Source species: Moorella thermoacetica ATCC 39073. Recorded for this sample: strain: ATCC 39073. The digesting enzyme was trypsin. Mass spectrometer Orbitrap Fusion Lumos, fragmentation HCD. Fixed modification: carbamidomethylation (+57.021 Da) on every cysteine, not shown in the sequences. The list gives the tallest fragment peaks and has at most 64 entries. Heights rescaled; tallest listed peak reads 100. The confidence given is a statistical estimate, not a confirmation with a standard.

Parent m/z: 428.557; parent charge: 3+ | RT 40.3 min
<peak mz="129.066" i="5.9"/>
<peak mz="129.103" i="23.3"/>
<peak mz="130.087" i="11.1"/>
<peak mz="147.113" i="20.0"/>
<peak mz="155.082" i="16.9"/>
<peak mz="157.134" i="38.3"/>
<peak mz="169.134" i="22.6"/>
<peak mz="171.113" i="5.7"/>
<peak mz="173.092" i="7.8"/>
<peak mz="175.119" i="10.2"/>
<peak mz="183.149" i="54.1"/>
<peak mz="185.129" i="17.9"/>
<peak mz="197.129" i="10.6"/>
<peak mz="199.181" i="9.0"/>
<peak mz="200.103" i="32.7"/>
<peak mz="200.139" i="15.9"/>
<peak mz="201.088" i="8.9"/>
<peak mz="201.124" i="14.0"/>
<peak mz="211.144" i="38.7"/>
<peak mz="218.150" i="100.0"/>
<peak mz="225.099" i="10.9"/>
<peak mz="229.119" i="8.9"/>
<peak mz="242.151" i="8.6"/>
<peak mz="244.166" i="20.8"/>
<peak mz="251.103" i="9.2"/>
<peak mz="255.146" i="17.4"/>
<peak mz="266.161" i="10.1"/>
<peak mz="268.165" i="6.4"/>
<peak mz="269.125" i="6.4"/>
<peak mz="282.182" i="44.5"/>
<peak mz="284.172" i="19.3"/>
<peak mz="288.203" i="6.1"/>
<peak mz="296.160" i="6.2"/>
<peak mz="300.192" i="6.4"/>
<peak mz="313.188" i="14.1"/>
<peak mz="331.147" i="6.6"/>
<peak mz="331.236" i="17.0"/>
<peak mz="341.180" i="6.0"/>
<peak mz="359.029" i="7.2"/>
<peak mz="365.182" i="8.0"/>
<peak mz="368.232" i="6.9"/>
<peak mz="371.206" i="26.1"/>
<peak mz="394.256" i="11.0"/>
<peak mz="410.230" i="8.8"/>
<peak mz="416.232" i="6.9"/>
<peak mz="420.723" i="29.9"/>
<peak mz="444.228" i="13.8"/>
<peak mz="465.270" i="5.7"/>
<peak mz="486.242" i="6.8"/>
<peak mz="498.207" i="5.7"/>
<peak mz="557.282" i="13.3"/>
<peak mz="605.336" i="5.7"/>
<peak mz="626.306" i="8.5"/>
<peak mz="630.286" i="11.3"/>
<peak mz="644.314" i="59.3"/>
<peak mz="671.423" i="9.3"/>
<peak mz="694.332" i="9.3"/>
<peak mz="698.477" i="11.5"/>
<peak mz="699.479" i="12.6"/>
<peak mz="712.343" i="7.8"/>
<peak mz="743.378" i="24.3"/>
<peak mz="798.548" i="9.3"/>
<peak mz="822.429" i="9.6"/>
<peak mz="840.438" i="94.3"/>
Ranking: {"LAGAMPVSWSHK": 0.99}
PTMs: none
Chemical formula: C58H90N16O15S
Cleavages seen: 10 of 11
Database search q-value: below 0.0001
Stretches of unproven order: L1-A2
Annotation: y1 147.113; y2 284.172; y3 371.206; y4 557.282; y5 644.314; y6 743.378; y7 840.438; y7++ 420.723; y8++ 486.242; b2 185.129; b3 242.151; b4 313.188; b5 444.228; y1-H2O 129.103; y1-NH3 130.087; y2-H2O 266.161; y5-H2O 626.306; y7-H2O 822.429; a2 157.134; a5 416.232; int(AGA) 200.103; int(AGAM) 331.147; int(SWSH) 498.207; int(PVSWSH) 694.332